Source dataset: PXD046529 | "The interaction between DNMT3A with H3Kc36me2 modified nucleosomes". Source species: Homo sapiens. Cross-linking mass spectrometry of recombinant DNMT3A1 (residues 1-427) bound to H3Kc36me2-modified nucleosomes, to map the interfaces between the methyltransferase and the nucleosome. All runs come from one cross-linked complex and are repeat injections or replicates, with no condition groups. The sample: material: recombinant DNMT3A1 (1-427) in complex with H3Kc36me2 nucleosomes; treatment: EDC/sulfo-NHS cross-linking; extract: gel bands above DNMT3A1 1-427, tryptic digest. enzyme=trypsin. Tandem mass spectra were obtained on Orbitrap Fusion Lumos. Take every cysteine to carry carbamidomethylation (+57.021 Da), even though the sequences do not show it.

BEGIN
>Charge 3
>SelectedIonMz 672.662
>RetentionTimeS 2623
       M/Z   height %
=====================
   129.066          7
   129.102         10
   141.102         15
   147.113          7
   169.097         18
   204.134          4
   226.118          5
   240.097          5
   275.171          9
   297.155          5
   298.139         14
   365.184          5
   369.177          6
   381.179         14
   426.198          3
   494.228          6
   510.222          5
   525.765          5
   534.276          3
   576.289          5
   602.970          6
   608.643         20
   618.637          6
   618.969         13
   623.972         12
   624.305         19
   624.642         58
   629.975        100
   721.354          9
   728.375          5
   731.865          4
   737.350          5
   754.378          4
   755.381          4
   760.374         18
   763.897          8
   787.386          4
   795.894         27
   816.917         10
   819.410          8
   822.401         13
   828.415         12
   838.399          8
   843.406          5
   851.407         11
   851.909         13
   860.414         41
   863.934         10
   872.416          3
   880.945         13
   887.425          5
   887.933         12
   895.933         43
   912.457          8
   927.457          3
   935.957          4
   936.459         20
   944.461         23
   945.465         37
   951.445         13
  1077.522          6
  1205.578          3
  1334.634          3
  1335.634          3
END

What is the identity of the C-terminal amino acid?
That is lysine (K).

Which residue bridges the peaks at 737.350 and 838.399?
The gap amounts to 101.049; the matching residue is threonine (T) at residue mass 101.048.

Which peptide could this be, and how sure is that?
1) GAPAEAGKEQKE(-h2o)TNIESM(ox)K: probable, 85%

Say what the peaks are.
147.113 y(1)+, 381.179 y(3)+, 510.222 y(4)+, 737.350 y(6)+, 369.177 y(6)++, 838.399 y(7)+, 1077.522 y(9)+, 1205.578 y(10)+, 1334.634 y(11)+, 731.865 y(12)++, 760.374 y(13)++, 795.894 y(14)++, 860.414 y(15)++, 895.933 y(16)++, 944.461 y(17)++, 629.975 y(17)+++, 129.066 b(2)+, 226.118 b(3)+, 297.155 b(4)+, 426.198 b(5)+, 534.276 b(11)++, 129.102 y(1)-H2O+, 728.375 y(13)-CH4SO++, 763.897 y(14)-CH4SO++, 787.386 y(14)-NH3++, 828.415 y(15)-CH4SO++, 851.407 y(15)-H2O++, 851.909 y(15)-NH3++, 863.934 y(16)-CH4SO++, 887.425 y(16)-NH3++, 912.457 y(17)-CH4SO++, 525.765 b(11)-NH3++, 298.139 internal-PAE, 1335.634 y(11)+ isotope